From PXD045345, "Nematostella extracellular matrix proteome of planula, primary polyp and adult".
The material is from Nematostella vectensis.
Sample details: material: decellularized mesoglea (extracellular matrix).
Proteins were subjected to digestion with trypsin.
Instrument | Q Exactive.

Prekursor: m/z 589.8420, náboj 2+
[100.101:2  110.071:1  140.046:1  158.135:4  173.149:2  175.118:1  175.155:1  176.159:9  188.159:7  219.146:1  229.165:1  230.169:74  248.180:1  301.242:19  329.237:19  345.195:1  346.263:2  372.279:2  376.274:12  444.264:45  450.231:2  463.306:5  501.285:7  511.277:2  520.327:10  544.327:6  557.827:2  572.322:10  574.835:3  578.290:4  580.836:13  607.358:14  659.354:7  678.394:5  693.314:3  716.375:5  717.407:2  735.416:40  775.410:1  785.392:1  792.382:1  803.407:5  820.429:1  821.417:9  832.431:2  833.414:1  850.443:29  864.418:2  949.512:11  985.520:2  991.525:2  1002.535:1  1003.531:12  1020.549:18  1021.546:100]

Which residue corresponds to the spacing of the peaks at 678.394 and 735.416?
The difference is 57.022, which corresponds to glycine (G), residue mass 57.021.

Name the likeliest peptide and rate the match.
[TMT6plex]-VDGASGSK[TMT6plex]
Reliability: 99%

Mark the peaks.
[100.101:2 [?]  110.071:1 [?]  140.046:1 [?]  158.135:4 [?]  173.149:2 [?]  175.118:1 [?]  175.155:1 [?]  176.159:9 [?]  188.159:7 [?]  219.146:1 [?]  229.165:1 [?]  230.169:74 [whole tag]  248.180:1 [?]  301.242:19 [a1]  329.237:19 [b1]  345.195:1 [?]  346.263:2 [?]  372.279:2 [?]  376.274:12 [y1]  444.264:45 [b2]  450.231:2 [?]  463.306:5 [y2]  501.285:7 [b3]  511.277:2 [?]  520.327:10 [y3]  544.327:6 [a4]  557.827:2 [?]  572.322:10 [b4]  574.835:3 [?]  578.290:4 [?]  580.836:13 [parent-H2O++]  607.358:14 [y4]  659.354:7 [b5]  678.394:5 [y5]  693.314:3 [?]  716.375:5 [b6]  717.407:2 [y6-H2O]  735.416:40 [y6]  775.410:1 [a7]  785.392:1 [b7-H2O]  792.382:1 [?]  803.407:5 [b7]  820.429:1 [?]  821.417:9 [?]  832.431:2 [y7-H2O]  833.414:1 [y7-NH3]  850.443:29 [y7]  864.418:2 [?]  949.512:11 [?]  985.520:2 [?]  991.525:2 [?]  1002.535:1 [?]  1003.531:12 [?]  1020.549:18 [?]  1021.546:100 [?]]

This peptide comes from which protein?
Polyadenylate-binding protein-interacting protein 1 (NEMVEDRAFT_v1g241323, A7RXB2), residues 223 to 230.